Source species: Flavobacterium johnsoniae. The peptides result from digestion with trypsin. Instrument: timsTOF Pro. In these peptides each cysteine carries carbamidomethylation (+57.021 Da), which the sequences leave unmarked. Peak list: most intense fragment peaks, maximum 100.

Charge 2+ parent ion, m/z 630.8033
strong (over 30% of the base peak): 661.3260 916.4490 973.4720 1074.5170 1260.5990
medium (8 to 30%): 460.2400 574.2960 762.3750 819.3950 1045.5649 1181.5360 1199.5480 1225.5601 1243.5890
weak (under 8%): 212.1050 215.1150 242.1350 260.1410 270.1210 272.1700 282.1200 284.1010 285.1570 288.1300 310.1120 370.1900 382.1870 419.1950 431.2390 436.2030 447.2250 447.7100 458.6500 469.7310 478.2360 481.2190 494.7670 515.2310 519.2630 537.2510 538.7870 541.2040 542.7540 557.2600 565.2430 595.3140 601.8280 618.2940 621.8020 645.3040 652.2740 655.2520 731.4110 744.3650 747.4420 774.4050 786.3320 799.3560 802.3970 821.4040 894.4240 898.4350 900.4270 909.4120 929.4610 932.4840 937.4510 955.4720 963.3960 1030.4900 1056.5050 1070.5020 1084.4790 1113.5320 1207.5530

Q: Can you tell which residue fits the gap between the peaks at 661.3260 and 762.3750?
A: The two peaks differ by 101.0490; this matches threonine (T), residue mass 101.0477.

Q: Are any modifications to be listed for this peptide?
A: None to report.

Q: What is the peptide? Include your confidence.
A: WTGPGTSNSTPR
Est. probability: 99%

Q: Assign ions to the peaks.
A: 973.4720 = y10 | 1260.5990 = parent | 916.4490 = y9 | 1074.5170 = y11 | 661.3260 = y6 | 819.3950 = y8 | 574.2960 = y5 | 762.3750 = y7 | 272.1700 = y2 | 621.8020 = parent-H2O 2+ | 478.2360 = y10-H2O 2+ | 260.1410 = a2 | 288.1300 = b2 | 1056.5050 = y11-H2O | 898.4350 = y9-H2O | 744.3650 = y7-H2O | 270.1210 = b2-H2O | 481.2190 = b5-H2O | 212.1050 = int GPG

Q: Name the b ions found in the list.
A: b2.

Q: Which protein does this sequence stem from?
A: SusC/RagA family protein (BKM63_13130, A0A1J7CP80), residues 903 to 914; it is shared, with other genes numbering 1.

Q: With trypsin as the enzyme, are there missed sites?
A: None present.